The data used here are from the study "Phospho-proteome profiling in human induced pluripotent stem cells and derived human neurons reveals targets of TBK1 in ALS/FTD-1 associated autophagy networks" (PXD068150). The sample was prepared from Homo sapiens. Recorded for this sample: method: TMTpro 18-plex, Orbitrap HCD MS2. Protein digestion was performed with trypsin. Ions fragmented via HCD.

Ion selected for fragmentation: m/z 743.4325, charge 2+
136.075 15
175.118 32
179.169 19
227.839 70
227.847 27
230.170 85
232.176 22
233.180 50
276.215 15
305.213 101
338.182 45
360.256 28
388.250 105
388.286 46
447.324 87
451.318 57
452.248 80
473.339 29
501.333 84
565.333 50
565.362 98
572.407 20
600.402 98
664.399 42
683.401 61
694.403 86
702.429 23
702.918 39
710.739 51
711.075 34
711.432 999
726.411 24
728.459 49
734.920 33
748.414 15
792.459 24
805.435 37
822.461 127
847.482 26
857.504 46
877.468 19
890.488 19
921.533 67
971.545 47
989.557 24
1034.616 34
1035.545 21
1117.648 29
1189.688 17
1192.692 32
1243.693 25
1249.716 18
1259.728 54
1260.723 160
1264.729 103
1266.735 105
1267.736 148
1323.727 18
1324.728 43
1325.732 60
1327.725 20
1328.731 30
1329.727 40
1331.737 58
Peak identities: y1 451.318; y2 565.362; y3 694.403; y4 822.461; y5 921.533; y6 1034.616; b1 452.248; b2 565.333; b3 664.399; b4 792.459; b6 1035.545; y4-17 805.435; b2-64 501.333; b3-64 600.402; b4-64 728.459; b5-64 857.504; b6-64 971.545; parent-64^2 711.432; parent-17^2 734.920; intact tag 305.213
Proposed sequence: (+304.21)-M(+15.99)IVQENK(+304.21) [99%]
Theoretical neutral mass: 1484.8518 Da
Error: -0.9 ppm
Intensity explained: 52%
Backbone bonds with an ion: 6 of 6
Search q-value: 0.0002
Protein match: Armadillo repeat-containing protein 6 (ARMC6, Q6NXE6)
Location: 268-274
Neutral mass: 1484.850 Da